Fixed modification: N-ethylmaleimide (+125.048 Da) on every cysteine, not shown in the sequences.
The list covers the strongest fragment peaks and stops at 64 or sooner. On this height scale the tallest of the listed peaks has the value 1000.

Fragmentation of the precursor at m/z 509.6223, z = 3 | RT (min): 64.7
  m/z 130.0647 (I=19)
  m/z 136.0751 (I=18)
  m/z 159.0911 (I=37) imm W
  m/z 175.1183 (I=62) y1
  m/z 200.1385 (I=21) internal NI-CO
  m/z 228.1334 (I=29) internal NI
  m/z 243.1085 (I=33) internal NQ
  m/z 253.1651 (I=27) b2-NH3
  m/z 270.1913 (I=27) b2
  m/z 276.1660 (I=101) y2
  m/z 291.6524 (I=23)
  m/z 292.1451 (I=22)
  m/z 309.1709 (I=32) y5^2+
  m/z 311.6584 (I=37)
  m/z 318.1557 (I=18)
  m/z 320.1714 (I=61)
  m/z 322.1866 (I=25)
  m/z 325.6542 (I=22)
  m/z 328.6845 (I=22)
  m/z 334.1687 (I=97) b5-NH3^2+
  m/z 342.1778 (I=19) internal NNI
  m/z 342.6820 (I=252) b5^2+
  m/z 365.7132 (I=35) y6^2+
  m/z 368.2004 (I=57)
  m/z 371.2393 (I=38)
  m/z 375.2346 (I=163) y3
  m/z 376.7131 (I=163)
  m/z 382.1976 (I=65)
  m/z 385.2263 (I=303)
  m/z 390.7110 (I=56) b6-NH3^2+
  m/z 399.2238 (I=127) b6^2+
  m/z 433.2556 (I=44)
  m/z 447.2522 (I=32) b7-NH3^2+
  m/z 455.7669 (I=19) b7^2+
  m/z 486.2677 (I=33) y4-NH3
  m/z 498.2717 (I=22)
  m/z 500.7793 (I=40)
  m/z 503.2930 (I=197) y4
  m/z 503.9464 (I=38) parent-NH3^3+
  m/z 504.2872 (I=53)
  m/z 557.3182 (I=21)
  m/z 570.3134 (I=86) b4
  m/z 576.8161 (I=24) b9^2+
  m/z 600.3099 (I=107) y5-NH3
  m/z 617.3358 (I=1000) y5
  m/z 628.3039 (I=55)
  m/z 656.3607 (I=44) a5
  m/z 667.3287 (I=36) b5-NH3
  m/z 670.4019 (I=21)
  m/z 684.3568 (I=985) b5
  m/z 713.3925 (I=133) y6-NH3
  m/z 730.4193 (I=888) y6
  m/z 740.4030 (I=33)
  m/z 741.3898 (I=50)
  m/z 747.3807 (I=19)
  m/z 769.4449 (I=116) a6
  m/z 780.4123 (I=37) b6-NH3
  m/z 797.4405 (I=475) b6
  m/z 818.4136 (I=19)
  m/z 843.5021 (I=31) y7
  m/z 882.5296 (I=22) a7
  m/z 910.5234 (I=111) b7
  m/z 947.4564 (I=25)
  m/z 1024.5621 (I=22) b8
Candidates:
1. LRWNNILNQVTR, probability 99%
Modified residues: none
Calculated monoisotopic mass: 1525.8477 Da
Residues the ladder does not order: L1-R2, W3-N4

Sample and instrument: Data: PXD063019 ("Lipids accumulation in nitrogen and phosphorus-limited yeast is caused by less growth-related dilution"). The study covers Yarrowia lipolytica and Rhodotorula toruloides. Digestion: trypsin. Fragmented by HCD.